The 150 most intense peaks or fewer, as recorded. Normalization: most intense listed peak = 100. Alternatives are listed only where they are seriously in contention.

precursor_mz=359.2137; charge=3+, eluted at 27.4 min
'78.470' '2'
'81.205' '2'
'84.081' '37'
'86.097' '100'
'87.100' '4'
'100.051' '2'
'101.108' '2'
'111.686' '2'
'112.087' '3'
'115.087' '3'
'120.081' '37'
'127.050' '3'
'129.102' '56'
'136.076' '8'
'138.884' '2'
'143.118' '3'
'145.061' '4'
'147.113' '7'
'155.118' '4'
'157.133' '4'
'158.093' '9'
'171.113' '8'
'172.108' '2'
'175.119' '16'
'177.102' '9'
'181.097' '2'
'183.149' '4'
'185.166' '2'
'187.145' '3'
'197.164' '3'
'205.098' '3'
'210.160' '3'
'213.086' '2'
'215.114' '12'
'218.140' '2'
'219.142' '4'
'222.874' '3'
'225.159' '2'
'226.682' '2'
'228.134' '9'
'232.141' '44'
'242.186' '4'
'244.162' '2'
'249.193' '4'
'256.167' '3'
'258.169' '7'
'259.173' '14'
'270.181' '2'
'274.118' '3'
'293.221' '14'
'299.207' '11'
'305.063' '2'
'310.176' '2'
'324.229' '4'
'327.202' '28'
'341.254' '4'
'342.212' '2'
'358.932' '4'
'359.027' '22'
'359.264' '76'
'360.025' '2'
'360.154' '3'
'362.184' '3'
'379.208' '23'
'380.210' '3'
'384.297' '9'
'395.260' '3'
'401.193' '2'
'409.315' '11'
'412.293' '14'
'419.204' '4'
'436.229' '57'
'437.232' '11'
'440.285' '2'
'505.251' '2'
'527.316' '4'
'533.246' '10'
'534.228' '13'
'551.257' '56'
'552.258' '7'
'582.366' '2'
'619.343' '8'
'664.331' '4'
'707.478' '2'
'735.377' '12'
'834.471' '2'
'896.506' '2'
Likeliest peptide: LKVAIN(deam)GFGR
ID confidence: 50%
Lower-ranked matches: IKVAIN(deam)GFGR (confidence 50%)
Precursor neutral mass: 1074.619 Da
Identified fragments (first sequence): immonium L/I = 86.097, y4 = 436.229, y5 = 551.257, y2 = 232.141, immonium K-NH3 = 84.081, immonium F = 120.081, y3 = 379.208, y1 = 175.119, b4 = 412.293, y5-NH3 = 534.228, y7 = 735.377, y2-NH3 = 215.114, y4 M+1 = 437.232, internal-KVA = 299.207, internal-GF-CO = 177.102, y1-NH3 = 158.093, a4 = 384.297, internal-VA = 171.113, y5 M+1 = 552.258, b3-NH3 = 324.229, immonium L/I M+1 = 87.100, b2 = 242.186, b3 = 341.254, y4-NH3 = 419.204, internal-VA-CO = 143.118, b4-NH3 = 395.260, internal-GF = 205.098, immonium R-NH3 = 112.087, y3-NH3 = 362.184, y3 M+1 = 380.210, b2-NH3 = 225.159, immonium K = 101.108

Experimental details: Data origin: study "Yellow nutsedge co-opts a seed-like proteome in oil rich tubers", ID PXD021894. The study asks whether oil-rich, desiccation-tolerant tubers of yellow nutsedge accumulate a seed-like proteome. Proteomes of four stages of tuber development, in five replicates, were compared with roots and leaves. A lipid-droplet enriched fraction was also analysed. Conditions of this sample: organism: Cyperus esculentus var. sativus. Peptides were produced with trypsin as the protease. How were the spectra acquired? On Q Exactive HF, using HCD.